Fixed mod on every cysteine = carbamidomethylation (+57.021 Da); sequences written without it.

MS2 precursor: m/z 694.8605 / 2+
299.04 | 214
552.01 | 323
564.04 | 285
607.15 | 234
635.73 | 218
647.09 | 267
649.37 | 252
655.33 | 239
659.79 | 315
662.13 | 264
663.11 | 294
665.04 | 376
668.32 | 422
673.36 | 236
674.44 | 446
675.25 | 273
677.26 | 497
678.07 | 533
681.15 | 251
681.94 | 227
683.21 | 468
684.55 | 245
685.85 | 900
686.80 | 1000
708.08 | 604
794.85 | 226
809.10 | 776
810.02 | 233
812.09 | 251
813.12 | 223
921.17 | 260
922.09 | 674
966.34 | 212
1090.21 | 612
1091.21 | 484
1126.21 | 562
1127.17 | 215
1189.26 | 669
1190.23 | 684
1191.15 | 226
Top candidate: AQVDYFIEYLK
Assignment confidence: secure, 99%
Other candidates: none close
Calculated mass: 1387.7024 Da
Precursor mass error: +2.9 ppm
Share of listed intensity explained: 27%
Cleavages seen: 6 of 10
Order not fixed by the main ion series: A1-Q2, D4-Y5, Y9-K11
Fragment ions:
| m/z | ion |
|---|---|
| 299.04 | b3 |
| 552.01 | y4 |
| 647.09 | y5-H2O |
| 665.04 | y5 |
| 685.85 | parent-H2O^2+ |
| 812.09 | y6 |
| 966.34 | b8 |
| 1090.21 | y8 |
| 1091.21 | y8 isotope |
| 1189.26 | y9 |

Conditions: Digestion: trypsin. Fragmentation was done with CID. MS2 resolution: low (0.5 m/z tolerance).